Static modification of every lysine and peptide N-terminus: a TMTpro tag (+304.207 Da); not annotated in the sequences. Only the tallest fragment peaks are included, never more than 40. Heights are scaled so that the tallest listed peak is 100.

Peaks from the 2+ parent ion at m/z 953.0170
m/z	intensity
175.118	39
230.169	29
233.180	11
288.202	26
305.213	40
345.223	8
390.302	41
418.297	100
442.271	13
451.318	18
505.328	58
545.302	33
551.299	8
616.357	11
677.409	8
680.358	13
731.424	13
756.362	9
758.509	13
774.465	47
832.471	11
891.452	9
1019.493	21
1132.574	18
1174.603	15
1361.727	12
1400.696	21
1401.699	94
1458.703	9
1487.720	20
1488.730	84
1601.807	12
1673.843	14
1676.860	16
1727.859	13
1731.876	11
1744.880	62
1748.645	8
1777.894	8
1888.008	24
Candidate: LSPETQSAIEQEIR (0.99)
Elemental formula: C75[13C]7H138N20[15N]2O29; Theoretical neutral mass: 1904.0176 Da; Mass error: +1.0 ppm; Share of listed intensity explained: 41%; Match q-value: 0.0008; Protein: ATP-dependent zinc metalloprotease YME1L1 (Yme1l1, O88967); Residues: 651-664; Neutral mass: 1904.019 Da; Residues the ladder does not order: P3-E4, Q6-E10, Q11-E12
Peak identities:
175.118	39	y(1)
230.169	29	none
233.180	11	none
288.202	26	y(2)
305.213	40	tag ion
345.223	8	none
390.302	41	a(1)
418.297	100	b(1)
442.271	13	none
451.318	18	none
505.328	58	b(2)
545.302	33	y(4)
551.299	8	none
616.357	11	none
677.409	8	none
680.358	13	none
731.424	13	b(4)
756.362	9	none
758.509	13	none
774.465	47	none
832.471	11	b(5)
891.452	9	none
1019.493	21	none
1132.574	18	none
1174.603	15	y(10)
1361.727	12	none
1400.696	21	y(12)
1401.699	94	none
1458.703	9	none
1487.720	20	y(13)
1488.730	84	none
1601.807	12	none
1673.843	14	none
1676.860	16	none
1727.859	13	none
1731.876	11	none
1744.880	62	none
1748.645	8	none
1777.894	8	none
1888.008	24	none

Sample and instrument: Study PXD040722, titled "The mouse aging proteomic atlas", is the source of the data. organism=Mus musculus. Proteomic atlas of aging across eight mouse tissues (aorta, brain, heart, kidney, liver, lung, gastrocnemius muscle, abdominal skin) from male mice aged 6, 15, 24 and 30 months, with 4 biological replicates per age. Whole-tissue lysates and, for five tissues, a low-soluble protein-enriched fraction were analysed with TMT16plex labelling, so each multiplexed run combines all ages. Proteolysis: trypsin. The instrument used was Orbitrap Fusion Lumos.